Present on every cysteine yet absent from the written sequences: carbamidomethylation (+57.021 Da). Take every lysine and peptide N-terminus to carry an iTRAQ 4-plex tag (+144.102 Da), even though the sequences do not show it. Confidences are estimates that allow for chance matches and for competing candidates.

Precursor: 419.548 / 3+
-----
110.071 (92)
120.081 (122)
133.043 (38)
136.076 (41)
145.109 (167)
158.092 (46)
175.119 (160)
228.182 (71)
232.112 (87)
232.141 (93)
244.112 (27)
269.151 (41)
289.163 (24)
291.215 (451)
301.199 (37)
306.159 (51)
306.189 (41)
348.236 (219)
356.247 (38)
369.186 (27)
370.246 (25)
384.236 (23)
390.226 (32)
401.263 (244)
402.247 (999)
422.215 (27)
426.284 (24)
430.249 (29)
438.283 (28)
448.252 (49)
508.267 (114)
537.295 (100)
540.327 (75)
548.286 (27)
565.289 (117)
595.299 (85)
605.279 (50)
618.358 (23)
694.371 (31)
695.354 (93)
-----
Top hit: SWFPSCGK, confident
Chemical formula: C52[13C]6H85N13[15N]2O14S | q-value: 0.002 | From protein: Outer dense fiber protein 2 (Odf2, A3KGW0) | Measured neutral mass: 1255.622 Da | Stretches of unproven order: W2-F3
Peak assignments: 120.081 is immonium F, 133.043 is immonium C(cam), 145.109 is cleaved tag, 232.141 is b1, 291.215 is y1, 348.236 is y2, 390.226 is a2, 508.267 is y3, 537.295 is a3, 565.289 is b3, 595.299 is y4

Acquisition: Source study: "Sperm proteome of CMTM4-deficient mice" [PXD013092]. The sample originates from Mus musculus. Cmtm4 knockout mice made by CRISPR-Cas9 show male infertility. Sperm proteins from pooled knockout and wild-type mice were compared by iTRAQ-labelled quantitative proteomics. Conditions of this sample: material: sperm; itraq mix: Cmtm4 knockout and wild type. The digest was prepared with trypsin. These spectra were measured on Q Exactive.